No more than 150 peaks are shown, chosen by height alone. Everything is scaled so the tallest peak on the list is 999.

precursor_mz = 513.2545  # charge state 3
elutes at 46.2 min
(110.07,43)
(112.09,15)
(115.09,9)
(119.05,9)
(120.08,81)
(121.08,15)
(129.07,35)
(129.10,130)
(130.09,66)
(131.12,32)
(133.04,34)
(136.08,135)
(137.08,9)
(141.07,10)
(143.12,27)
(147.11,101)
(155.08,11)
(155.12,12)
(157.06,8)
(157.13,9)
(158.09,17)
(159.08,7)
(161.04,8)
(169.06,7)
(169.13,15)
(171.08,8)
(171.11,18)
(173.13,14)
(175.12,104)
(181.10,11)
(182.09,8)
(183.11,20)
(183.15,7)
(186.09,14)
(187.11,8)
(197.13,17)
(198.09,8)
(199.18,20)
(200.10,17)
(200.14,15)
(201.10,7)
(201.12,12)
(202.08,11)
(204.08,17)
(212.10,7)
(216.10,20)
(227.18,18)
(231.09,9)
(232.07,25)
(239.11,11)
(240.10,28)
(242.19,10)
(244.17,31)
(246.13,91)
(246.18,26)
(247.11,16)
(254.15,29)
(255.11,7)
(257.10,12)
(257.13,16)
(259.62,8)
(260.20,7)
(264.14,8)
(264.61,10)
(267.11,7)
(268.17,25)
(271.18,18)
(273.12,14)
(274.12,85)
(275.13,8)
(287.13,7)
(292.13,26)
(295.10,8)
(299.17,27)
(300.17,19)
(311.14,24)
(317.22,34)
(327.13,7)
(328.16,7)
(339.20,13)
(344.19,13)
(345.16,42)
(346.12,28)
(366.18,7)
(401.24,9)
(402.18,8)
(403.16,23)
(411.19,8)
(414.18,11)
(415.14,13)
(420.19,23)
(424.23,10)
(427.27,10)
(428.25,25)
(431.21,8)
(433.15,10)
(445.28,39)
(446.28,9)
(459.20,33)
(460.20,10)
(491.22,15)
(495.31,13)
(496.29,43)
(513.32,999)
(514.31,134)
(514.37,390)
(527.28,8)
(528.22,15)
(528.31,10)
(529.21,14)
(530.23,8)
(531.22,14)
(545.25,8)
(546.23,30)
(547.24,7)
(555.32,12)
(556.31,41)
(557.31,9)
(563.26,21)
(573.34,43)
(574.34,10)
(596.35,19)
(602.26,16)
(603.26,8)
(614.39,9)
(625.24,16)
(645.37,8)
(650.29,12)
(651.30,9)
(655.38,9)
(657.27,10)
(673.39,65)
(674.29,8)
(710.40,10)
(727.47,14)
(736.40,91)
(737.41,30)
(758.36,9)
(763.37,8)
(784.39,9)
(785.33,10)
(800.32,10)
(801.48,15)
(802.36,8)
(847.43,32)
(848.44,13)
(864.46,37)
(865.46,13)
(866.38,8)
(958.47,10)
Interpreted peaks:
y1 +K	147.11
y2 +V	246.18
y3 +A	317.22
y4 +Q	445.28
y5 +Q	573.34
y6 +Y	736.40
y7 +Q	864.46
b2 +IC[Carbamidomethyl]	274.12
b3 +A	345.16
b4 +N	459.20
b5 +S	546.23
b6 +Q	674.29
b7 +Q	802.36
y1-H2O	129.10
y1-NH3	130.09
y4-H2O	427.27
y4-NH3	428.25
y5-NH3	556.31
y7-NH3	847.43
b5-H2O	528.22
b6-NH3	657.27
b7-NH3	785.33
a2	246.13
a4	431.21
int. QAV	299.17
int. QQA	328.16
int. C[Carbamidomethyl]AN	346.12
int. QQY	420.19
int. C[Carbamidomethyl]ANS	433.15
imm. C(cam)	133.04
imm. Y	136.08
imm. Y M+1	137.08
b2 M+1	275.13
y4 M+1	446.28
b4 M+1	460.20
b5 M+1	547.24
y5-NH3 M+1	557.31
y5 M+1	574.34
y6 M+1	737.41
y7 M+1	865.46
Proposed peptide: IC[Carbamidomethyl]ANSQQYQQAVK
Conf.: confident, 99%
Lower-ranked matches: none in contention
Mods: carbamidomethylation on C2; Calculated mass: 1536.7355 Da; Explained intensity: 30%; Backbone bonds with an ion: 11 of 12; Protein match: Periplakin (PPL, O60437); Position in protein: 787-799; Organism: Homo sapiens; Residues whose order the peaks leave open: I1-C2

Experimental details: The sample was obtained from Homo sapiens. Sample conditions: material: cell line; strain: OVKATE. For digestion, trypsin was used. Frag. method: HCD.